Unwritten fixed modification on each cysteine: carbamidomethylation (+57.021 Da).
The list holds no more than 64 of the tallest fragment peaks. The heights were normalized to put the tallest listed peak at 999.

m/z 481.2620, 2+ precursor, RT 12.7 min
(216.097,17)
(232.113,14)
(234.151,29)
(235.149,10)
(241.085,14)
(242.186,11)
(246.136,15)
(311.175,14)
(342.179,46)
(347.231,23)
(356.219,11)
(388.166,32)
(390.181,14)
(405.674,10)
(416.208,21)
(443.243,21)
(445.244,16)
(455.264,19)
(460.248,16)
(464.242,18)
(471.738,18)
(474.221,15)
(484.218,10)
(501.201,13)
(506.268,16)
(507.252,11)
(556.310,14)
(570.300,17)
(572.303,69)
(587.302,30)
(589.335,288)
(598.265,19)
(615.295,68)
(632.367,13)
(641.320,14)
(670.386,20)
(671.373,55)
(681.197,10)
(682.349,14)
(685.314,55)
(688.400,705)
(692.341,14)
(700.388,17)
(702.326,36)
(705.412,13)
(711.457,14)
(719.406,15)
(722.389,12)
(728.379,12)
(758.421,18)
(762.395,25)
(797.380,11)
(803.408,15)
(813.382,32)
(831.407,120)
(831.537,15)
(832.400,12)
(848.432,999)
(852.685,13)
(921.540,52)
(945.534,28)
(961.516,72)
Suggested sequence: ICVQNLSK
P(correct): 99%
PTMs: only the fixed ones
Chemical formula: C40H72N12O13S
Calculated mass: 960.5063 Da
Precursor error: +3.3 ppm
Backbone bonds with an ion: 5 of 7
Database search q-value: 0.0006
Peak identities:
347.231 → y3
589.335 → y5
688.400 → y6
848.432 → y7
615.295 → b5
728.379 → b6
572.303 → y5-NH3
670.386 → y6-H2O
671.373 → y6-NH3
831.407 → y7-NH3
416.208 → y7-NH3++
598.265 → b5-NH3
587.302 → a5
700.388 → a6
961.516 → prec
342.179 → int(VQN)
388.166 → int(CVQ)
455.264 → int(VQNL)

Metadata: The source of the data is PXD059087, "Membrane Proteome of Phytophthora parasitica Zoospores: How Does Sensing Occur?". Organism: Phytophthora nicotianae. The proteins had been digested by trypsin. MS instrument: timsTOF Pro.